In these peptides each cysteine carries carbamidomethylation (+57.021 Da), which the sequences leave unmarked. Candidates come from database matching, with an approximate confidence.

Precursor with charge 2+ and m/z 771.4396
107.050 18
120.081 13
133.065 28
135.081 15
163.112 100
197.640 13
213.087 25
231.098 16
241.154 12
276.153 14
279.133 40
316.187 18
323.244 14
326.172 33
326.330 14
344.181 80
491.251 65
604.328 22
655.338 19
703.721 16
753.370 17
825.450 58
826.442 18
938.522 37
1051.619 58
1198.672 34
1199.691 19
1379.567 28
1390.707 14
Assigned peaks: y_2 +EK at 276.153, y_5 +HEI at 655.338, y_7 +GI at 825.450, y_8 +I at 938.522, y_9 +L at 1051.619, y_10 +F at 1198.672, b_2 +[+42.0106]-ST at 231.098, b_3 +L at 344.181, b_4 +F at 491.251, b_5 +L at 604.328, b_2-H2O at 213.087, b_3-H2O at 326.172, a_3 at 316.187, imm. F at 120.081
Best candidate: [+42.0106]-STLFLIGIHEIEK
Estimated confidence: highly likely
PTMs: acetylation on the N-terminus
Theoretical neutral mass: 1540.8501 Da
Error: +9.4 ppm
Share of listed intensity explained: 57%
Protein match: 3',5'-cyclic-nucleotide phosphodiesterase 2 (PDE2, P06776)
Protein positions: 2-14
Neutral mass: 1540.865 Da

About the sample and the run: Material from Saccharomyces cerevisiae was analysed. Sample conditions: treatment: anti-FLAG pull-down (bait Xrn1-FLAG); extract: SDS-PAGE in-gel tryptic digest. Digestion was done with trypsin. Acquisition details: instrument Q Exactive, fragmentation HCD.